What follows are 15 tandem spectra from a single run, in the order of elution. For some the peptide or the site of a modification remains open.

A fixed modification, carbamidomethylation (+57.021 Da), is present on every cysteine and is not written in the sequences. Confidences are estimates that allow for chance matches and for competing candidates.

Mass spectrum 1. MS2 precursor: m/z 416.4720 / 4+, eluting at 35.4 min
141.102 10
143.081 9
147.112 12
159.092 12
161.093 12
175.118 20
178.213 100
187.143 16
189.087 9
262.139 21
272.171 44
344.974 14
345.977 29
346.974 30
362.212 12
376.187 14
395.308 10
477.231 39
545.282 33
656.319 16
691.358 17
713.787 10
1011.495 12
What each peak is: 147.112 y1, 161.093 a2, 189.087 b2, 262.139 y2, 376.187 y3, 477.231 y4, 691.358 y6
Top hit: STGKENK[GG]ITITNDK
Posterior probability: 45%
Also possible: STGK[GG]ENKITITNDK - 45%

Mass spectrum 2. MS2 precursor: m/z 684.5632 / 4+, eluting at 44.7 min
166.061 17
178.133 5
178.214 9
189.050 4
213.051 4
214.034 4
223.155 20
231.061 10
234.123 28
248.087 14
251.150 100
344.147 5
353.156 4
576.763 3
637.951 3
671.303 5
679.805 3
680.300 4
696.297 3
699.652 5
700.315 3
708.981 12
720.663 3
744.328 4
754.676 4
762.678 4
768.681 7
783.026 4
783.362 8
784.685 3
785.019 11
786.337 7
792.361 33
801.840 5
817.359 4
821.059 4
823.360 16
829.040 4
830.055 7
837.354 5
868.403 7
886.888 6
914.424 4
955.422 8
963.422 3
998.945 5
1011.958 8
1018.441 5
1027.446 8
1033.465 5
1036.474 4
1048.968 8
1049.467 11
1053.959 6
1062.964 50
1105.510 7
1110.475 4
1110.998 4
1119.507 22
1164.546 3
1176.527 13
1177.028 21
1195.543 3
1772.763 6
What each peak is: 223.155 a2, 231.061 y2-NH3, 248.087 y2, 251.150 b2, 344.147 y3-NH3, 353.156 internal-HSGA, 671.303 internal-PESK[GG]D, 680.300 parent-NH3^4, 696.297 y7-NH3, 720.663 b18^3, 768.681 b20^3, 786.337 y15^2, 792.361 b21^3, 829.040 y22^3, 830.055 b22^3, 1011.958 b17^2, 1036.474 b8, 1110.475 y11-NH3
Top hit: LHPESK[GG]DDKHGSYEDAVHSGALND
Posterior probability: 80%
Also possible: LHPESKDDK[GG]HGSYEDAVHSGALND - 10%

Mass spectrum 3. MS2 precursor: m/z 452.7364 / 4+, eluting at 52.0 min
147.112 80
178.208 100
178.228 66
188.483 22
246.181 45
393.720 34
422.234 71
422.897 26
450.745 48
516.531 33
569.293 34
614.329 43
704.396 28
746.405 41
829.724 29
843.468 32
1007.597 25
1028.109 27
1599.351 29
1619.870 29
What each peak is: 147.112 y1, 246.181 y2, 422.234 y6^2, 450.745 y7^2, 746.405 y5, 843.468 y6
Top hit: LKEENFFGPK[GG]EEVK
Posterior probability: 90%
Also possible: none close
Matched intensity: 37%

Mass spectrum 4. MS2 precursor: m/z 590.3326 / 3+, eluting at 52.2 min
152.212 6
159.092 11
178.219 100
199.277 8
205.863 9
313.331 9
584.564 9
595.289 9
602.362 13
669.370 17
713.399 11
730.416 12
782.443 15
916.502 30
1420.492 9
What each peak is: 159.092 Imm-W, 602.362 y4, 669.370 b6, 713.399 y5-NH3, 730.416 y5, 782.443 b7, 916.502 y6
Top hit: KNQALNIAWQK[GG]VNK
Posterior probability: 90%
Also possible: none close
Matched intensity: 40%

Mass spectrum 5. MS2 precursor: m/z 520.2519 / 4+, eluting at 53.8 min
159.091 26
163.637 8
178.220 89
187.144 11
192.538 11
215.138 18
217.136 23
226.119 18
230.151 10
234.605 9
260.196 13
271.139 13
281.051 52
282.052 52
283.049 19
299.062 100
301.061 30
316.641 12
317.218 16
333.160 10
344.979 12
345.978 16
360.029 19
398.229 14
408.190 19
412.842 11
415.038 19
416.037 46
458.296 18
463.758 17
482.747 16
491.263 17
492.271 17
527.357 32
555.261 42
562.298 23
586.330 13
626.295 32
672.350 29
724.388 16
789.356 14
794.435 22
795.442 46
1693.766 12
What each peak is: 226.119 b2-H2O, 230.151 y2-CH4SO, 408.190 y3, 491.263 y4-CH4SO, 555.261 y4, 562.298 y5-CH4SO, 626.295 y5, 789.356 y6
Top hit: DKVSSK[GG]NSLESYAFNM[Oxidation]K
Posterior probability: 60%
Also possible: DK[GG]VSSKNSLESYAFNM[Oxidation]K - 30%

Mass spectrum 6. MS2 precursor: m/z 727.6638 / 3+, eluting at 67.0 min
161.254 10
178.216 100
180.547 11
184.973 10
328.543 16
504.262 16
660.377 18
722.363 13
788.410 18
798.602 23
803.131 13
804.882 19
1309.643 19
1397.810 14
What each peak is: 804.882 y13^2, 1309.643 y10
Top hit: NEDVDPMAASAEYELEK[GG]R
Posterior probability: 60%
Also possible: none close

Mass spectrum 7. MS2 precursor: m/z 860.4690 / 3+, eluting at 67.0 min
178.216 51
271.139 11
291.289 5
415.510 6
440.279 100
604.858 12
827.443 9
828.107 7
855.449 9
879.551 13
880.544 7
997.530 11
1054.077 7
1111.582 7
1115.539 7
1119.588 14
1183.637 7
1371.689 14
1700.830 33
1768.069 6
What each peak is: 440.279 y8^2, 604.858 y11^2, 827.443 y21^3, 879.551 y8, 997.530 y18^2, 1054.077 y19^2, 1119.588 y20^2, 1371.689 b11, 1700.830 b14
Top hit: VK[GG]MIMATNRPDTLDPALLRPGR
Posterior probability: 60%
Also possible: none close

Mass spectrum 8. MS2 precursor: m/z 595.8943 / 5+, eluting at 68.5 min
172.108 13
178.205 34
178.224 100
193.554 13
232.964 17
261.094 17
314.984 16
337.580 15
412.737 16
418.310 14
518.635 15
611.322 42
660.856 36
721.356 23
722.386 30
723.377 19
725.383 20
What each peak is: 412.737 y6^2, 611.322 y9^2, 660.856 y10^2, 721.356 b6, 725.383 y11^2
Top hit: FKPAYNPYTEPSMEVFSYHQGLKK[GG]
Posterior probability: 45%
Also possible: FKPAYNPYTEPSMEVFSYHQGLK[GG]K - 15%

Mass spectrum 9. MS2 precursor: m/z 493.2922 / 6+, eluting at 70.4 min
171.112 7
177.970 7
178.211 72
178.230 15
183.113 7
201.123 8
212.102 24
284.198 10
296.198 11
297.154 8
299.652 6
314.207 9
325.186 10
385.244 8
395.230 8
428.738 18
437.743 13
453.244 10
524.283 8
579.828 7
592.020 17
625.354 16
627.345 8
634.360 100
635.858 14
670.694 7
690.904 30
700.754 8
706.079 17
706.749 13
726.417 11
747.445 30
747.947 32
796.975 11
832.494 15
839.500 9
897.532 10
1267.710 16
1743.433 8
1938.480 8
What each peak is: 171.112 internal-AV, 183.113 b2-H2O, 201.123 b2, 212.102 internal-PN, 284.198 internal-AVL, 296.198 b3-H2O, 314.207 b3, 325.186 internal-LPN, 385.244 b4, 453.244 internal-PNIQ, 524.283 internal-PNIQA, 625.354 y10-H2O^2, 627.345 b7, 634.360 y10^2, 690.904 y11^2, 706.079 y18^3, 726.417 b8, 747.445 y12^2, 747.947 y12^2+i, 796.975 y13^2, 832.494 y14^2, 839.500 b9, 1267.710 y10
Top hit: VTIAQGGVLPNIQAVLLPK[GG]KTESHKAK
Posterior probability: 35%
Also possible: VTIAQGGVLPNIQAVLLPKK[GG]TESHKAK - 25%; VTIAQGGVLPNIQAVLLPKKTESHK[GG]AK - 25%

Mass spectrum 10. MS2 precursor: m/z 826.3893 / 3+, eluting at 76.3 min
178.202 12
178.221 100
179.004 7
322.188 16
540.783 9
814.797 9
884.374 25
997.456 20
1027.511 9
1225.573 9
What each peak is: 322.188 y2, 884.374 y8, 997.456 y9, 1027.511 y17^2, 1225.573 y11
Top hit: EMYK[GG]TDLEKDIISDTSGDFR
Posterior probability: 60%
Also possible: EMYKTDLEK[GG]DIISDTSGDFR - 30%

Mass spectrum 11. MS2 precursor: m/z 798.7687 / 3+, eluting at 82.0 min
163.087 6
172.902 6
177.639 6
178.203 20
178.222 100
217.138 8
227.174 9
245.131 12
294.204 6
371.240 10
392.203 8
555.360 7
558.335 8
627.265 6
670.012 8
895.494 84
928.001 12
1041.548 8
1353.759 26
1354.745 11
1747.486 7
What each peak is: 217.138 a2, 245.131 b2, 371.240 y3, 392.203 b3, 555.360 y5, 895.494 y15^2, 1041.548 b9, 1353.759 y11
Top hit: LMFVNPPELPEQTTK[GG]ALPVR
Posterior probability: 90%
Also possible: none close
Matched intensity: 44%

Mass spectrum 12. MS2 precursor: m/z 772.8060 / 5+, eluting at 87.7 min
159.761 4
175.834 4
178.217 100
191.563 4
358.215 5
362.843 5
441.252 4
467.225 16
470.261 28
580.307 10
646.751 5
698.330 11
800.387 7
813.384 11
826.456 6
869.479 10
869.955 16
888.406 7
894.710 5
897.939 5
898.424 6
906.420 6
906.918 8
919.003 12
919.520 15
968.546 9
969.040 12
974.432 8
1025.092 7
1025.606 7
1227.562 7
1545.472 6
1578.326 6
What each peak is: 358.215 internal-IPF, 470.261 y4, 800.387 y7, 826.456 b8, 869.479 b16^2, 906.420 y16^2, 906.918 y16^2+i, 919.003 b17^2, 968.546 b18^2, 969.040 b18^2+i, 974.432 y9, 1025.092 b19^2
Top hit: KPLLESGTLGTK[GG]GNVQVVIPFLTESYSSSQDPPEK
Posterior probability: 30%
Also possible: K[GG]PLLESGTLGTKGNVQVVIPFLTESYSSSQDPPEK - 30%

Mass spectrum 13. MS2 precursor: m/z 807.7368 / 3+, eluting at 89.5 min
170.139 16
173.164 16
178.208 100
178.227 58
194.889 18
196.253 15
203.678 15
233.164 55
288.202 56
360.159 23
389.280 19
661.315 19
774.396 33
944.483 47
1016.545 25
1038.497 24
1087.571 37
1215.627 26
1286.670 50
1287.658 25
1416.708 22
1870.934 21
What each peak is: 233.164 a2, 288.202 y2, 661.315 y5, 774.396 y6, 944.483 y15^2, 1016.545 y7, 1087.571 y8, 1215.627 y9, 1286.670 y10, 1870.934 y15-NH3
Top hit: LFSADPFDLEAQAK[GG]IEEDIR
Posterior probability: 90%
Also possible: none close
Matched intensity: 51%

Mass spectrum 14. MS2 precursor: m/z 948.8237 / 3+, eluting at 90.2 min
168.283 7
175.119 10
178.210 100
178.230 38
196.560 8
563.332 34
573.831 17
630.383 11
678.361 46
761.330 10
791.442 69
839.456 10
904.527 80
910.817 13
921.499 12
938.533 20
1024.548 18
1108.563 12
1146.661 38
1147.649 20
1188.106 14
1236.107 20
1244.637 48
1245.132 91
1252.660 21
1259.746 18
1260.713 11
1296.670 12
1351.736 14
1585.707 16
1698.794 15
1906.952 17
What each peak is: 175.119 y1, 563.332 y5, 573.831 y9^2, 630.383 y10^2, 678.361 y6, 791.442 y7, 839.456 b8, 904.527 y8, 921.499 b9-NH3, 938.533 b9, 1146.661 y9, 1236.107 y21-NH3^2, 1244.637 y21^2, 1245.132 y21^2+i, 1259.746 y10, 1585.707 b14, 1698.794 b15, 1906.952 y15
Top hit: DLKPSNLAVNEDCELK[GG]ILDFGLAR
Posterior probability: 90%
Also possible: none close
Matched intensity: 66%

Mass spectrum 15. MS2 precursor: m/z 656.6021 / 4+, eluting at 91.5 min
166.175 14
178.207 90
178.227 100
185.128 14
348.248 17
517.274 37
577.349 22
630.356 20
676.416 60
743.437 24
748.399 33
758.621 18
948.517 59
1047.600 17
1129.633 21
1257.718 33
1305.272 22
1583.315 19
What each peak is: 577.349 b6, 676.416 b7, 748.399 y5, 948.517 y7, 1047.600 y8, 1257.718 y10
Top hit: VHAVIGVLMDDTDPLVTVMK[GG]VEK
Posterior probability: 80%
Also possible: VHAVIGVLMDDTDPLVTVMKVEK[GG] - 5%

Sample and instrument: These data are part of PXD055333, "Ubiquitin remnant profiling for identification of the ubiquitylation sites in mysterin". Organism: Homo sapiens. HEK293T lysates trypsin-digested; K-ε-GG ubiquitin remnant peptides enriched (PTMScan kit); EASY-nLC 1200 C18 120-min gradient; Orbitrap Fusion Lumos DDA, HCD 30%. The sample: strain: HEK293T; material: cells; genotype: mysterin ATPase mutant (K2426A/K2775A) overexpression; extract: K-ε-GG ubiquitin remnant peptide enrichment. The digest was prepared with trypsin. Acquisition: HCD on Orbitrap Fusion Lumos.